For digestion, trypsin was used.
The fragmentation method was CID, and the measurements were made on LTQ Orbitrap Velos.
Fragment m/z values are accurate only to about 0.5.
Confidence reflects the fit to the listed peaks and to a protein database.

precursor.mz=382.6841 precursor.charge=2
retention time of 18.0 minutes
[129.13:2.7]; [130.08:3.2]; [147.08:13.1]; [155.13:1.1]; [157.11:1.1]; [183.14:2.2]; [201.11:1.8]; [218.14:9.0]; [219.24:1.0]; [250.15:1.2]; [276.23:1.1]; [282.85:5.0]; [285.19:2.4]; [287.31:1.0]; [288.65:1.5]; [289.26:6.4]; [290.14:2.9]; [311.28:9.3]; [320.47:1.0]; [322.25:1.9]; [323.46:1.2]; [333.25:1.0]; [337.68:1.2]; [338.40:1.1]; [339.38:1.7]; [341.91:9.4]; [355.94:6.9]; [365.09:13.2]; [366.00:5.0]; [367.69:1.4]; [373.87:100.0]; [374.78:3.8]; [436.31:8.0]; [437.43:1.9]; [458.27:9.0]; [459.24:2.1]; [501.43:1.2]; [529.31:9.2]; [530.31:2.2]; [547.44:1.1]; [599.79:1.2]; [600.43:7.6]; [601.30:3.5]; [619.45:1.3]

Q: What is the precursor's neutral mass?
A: 763.354 Da. Working: subtract the proton mass 1.00728 from the m/z, then multiply by 2.

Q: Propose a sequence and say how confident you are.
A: EAQM[Oxidation]AAK, probability 0.99

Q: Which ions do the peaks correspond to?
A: y1-H2O+ = 129.13 | y1-NH3+ = 130.08 | y1+ = 147.08 | b2-H2O+ = 183.14 | y2+ = 218.14 | y5++ = 282.85 | y3+ = 289.26 | b3-H2O+ = 311.28 | prec-H2O++ = 373.87 | y4+ = 436.31 | y4+ isotope = 437.43 | b4-H2O+ = 458.27 | b5-H2O+ = 529.31 | b6-H2O+ = 600.43

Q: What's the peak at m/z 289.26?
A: The m/z 289.26 peak is y3+, meaning the last 3 residues (AAK), charge 1+.